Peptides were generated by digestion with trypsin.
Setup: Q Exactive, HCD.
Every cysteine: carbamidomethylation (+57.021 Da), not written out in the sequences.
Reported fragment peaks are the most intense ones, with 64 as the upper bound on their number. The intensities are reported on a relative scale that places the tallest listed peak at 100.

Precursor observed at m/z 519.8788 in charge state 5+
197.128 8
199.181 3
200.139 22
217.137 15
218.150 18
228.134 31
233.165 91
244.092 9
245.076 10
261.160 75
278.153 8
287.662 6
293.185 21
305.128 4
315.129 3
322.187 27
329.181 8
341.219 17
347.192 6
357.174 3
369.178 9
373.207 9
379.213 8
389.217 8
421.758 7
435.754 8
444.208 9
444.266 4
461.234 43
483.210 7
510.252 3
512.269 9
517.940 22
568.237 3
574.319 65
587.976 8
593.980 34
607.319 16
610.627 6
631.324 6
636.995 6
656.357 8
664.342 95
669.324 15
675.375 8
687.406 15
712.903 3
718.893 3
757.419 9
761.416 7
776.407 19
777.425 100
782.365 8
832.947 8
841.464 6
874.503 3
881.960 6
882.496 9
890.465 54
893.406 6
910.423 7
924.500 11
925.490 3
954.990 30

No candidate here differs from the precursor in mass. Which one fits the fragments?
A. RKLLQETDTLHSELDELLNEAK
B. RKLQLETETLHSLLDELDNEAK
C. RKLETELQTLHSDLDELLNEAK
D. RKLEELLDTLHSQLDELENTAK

It is C, RKLETELQTLHSDLDELLNEAK. Matched b and y ion counts: 13 for A, 5 for B, 18 for C and 2 for D.

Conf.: almost certain, 99%
Matched peaks:
mz,ion
200.139,y2-H2O
218.150,y2
287.662,y5²⁺
315.129,int(NEA)
329.181,y3-H2O
341.219,int(LLN)
347.192,y3
357.174,int(LNE)
379.213,b6²⁺
435.754,b7²⁺
444.208,y4-NH3
461.234,y4
517.940,b13³⁺
574.319,y5
593.980,b15³⁺
636.995,b16³⁺
675.375,b11²⁺
687.406,y6
718.893,b12²⁺
757.419,b6
776.407,b13²⁺
832.947,b14²⁺
881.960,b15-NH3²⁺
890.465,b15²⁺
954.990,b16²⁺